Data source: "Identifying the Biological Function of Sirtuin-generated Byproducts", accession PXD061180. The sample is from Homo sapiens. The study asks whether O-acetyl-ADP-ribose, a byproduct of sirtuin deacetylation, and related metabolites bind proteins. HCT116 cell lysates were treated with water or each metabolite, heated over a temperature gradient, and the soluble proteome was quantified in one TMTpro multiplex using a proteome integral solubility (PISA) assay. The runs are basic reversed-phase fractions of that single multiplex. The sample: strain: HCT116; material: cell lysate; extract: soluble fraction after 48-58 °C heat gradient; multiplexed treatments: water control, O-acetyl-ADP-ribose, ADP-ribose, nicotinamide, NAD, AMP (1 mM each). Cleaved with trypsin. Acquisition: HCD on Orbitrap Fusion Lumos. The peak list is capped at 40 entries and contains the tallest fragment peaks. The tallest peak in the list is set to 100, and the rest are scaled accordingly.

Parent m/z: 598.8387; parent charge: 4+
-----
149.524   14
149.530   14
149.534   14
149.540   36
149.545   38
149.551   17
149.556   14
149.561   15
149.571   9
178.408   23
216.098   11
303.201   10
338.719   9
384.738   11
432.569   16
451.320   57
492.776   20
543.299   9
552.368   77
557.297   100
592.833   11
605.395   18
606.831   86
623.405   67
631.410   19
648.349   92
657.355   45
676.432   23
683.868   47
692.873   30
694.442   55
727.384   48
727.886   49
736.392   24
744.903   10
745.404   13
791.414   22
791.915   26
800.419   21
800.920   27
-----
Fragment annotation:
| m/z | ion |
|---|---|
| 451.320 | y1 |
| 552.368 | y2 |
| 623.405 | y3 |
| 694.442 | y4 |
| 631.410 | b4 |
| 384.738 | b5^2 |
| 492.776 | b7^2 |
| 557.297 | b8^2 |
| 606.831 | b9^2 |
| 657.355 | b10^2 |
| 692.873 | b11^2 |
| 736.392 | b12^2 |
| 800.419 | b13^2 |
| 605.395 | y3-H2O |
| 303.201 | y3-H2O^2 |
| 676.432 | y4-H2O |
| 338.719 | y4-H2O^2 |
| 648.349 | b10-H2O^2 |
| 683.868 | b11-H2O^2 |
| 727.384 | b12-H2O^2 |
| 791.414 | b13-H2O^2 |
| 216.098 | internal SQ |
| 727.886 | b12-H2O^2 iso1 |
| 791.915 | b13-H2O^2 iso1 |
| 800.920 | b13^2 iso1 |
Possible sequences:
1) [+304.2071]-AALAHSEEVTASQVAATK[+304.2071], probability 99%
Modifications: a TMTpro tag on the N-terminus and a TMTpro tag on K18 | Molecular formula: C91[13C]14H176N24[15N]4O34 | Theoretical neutral mass: 2391.3255 Da | Matched intensity: 80% | Source protein: Plectin (PLEC, Q15149) | Precursor neutral mass: 2391.326 Da | Order not fixed by the main ion series: A1-A4, S6-E7